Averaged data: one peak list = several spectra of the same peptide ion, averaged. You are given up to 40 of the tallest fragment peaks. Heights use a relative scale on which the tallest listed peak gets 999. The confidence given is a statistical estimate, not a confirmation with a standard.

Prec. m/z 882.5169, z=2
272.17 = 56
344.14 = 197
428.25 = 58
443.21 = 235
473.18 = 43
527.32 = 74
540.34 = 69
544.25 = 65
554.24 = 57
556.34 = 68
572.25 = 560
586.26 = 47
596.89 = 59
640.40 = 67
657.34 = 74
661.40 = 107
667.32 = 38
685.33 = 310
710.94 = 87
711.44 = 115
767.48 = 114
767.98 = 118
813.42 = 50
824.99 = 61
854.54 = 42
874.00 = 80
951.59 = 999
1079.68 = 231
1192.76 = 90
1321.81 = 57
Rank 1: DDIVELKPTLLVGVPR (99%)
Theoretical neutral mass: 1763.0193 Da; Intensity explained: 96%; Stretches of unproven order: T9-L10, G13-V14, P15-R16
Annotation: 272.17 is y2, 428.25 is y4, 527.32 is y5, 640.40 is y6, 854.54 is y8, 951.59 is y9, 1079.68 is y10, 540.34 is y10++, 1192.76 is y11, 596.89 is y11++, 1321.81 is y12, 661.40 is y12++, 710.94 is y13++, 767.48 is y14++, 824.99 is y15++, 344.14 is b3, 443.21 is b4, 572.25 is b5, 685.33 is b6, 813.42 is b7, 554.24 is b5-H2O, 667.32 is b6-H2O, 544.25 is a5, 657.34 is a6, 874.00 is precursor-NH3++, 711.44 is y13++ 13C, 767.98 is y14++ 13C

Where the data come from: The analysed material came from Zea mays. Fragmentation was carried out by CID.